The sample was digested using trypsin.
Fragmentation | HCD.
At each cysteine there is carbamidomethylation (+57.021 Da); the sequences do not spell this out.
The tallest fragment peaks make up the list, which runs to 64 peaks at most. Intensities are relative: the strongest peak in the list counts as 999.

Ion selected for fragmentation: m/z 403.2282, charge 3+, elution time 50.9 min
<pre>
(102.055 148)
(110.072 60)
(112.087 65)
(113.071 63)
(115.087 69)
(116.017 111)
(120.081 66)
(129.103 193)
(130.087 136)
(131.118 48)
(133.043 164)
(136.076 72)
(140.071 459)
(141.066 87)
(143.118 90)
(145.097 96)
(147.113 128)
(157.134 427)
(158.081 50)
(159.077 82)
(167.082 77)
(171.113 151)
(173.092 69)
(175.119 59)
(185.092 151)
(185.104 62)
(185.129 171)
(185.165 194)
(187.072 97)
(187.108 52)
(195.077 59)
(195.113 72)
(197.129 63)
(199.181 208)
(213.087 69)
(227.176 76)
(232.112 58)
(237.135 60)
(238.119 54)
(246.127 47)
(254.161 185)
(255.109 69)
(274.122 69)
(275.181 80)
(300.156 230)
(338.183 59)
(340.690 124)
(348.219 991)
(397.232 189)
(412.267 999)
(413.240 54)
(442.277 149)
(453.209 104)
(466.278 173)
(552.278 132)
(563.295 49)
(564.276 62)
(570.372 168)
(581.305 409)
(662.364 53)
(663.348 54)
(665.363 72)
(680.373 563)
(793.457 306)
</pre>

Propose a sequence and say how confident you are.
1. ETALLVDRYK: high, 99%

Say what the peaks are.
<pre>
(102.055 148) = a1
(110.072 60) = ?
(112.087 65) = Imm-R-NH3
(113.071 63) = ?
(115.087 69) = ?
(116.017 111) = ?
(120.081 66) = ?
(129.103 193) = y1-H2O
(130.087 136) = y1-NH3
(131.118 48) = ?
(133.043 164) = ?
(136.076 72) = Imm-Y
(140.071 459) = ?
(141.066 87) = ?
(143.118 90) = ?
(145.097 96) = ?
(147.113 128) = y1
(157.134 427) = ?
(158.081 50) = ?
(159.077 82) = ?
(167.082 77) = ?
(171.113 151) = ?
(173.092 69) = ?
(175.119 59) = ?
(185.092 151) = ?
(185.104 62) = ?
(185.129 171) = ?
(185.165 194) = ?
(187.072 97) = ?
(187.108 52) = ?
(195.077 59) = ?
(195.113 72) = ?
(197.129 63) = ?
(199.181 208) = ?
(213.087 69) = b2-H2O
(227.176 76) = ?
(232.112 58) = ?
(237.135 60) = ?
(238.119 54) = ?
(246.127 47) = ?
(254.161 185) = ?
(255.109 69) = ?
(274.122 69) = ?
(275.181 80) = ?
(300.156 230) = ?
(338.183 59) = ?
(340.690 124) = y5++
(348.219 991) = ?
(397.232 189) = y6++
(412.267 999) = ?
(413.240 54) = ?
(442.277 149) = ?
(453.209 104) = ?
(466.278 173) = y3
(552.278 132) = ?
(563.295 49) = y4-H2O
(564.276 62) = y4-NH3
(570.372 168) = ?
(581.305 409) = y4
(662.364 53) = y5-H2O
(663.348 54) = y5-NH3
(665.363 72) = ?
(680.373 563) = y5
(793.457 306) = y6
</pre>

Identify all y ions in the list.
y1, y3, y4, y5 and y6.

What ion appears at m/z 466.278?
The signal at m/z 466.278 corresponds to y3, namely the last 3 residues (RYK), charge 1+.

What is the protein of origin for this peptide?
Cleavage stimulation factor subunit 3 (Cstf3, Q99LI7), residues 520 to 529 (other genes whose proteins hold it: 1).

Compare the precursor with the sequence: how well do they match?
Compared with the calculated m/z (403.2276), the error amounts to +1.6 ppm.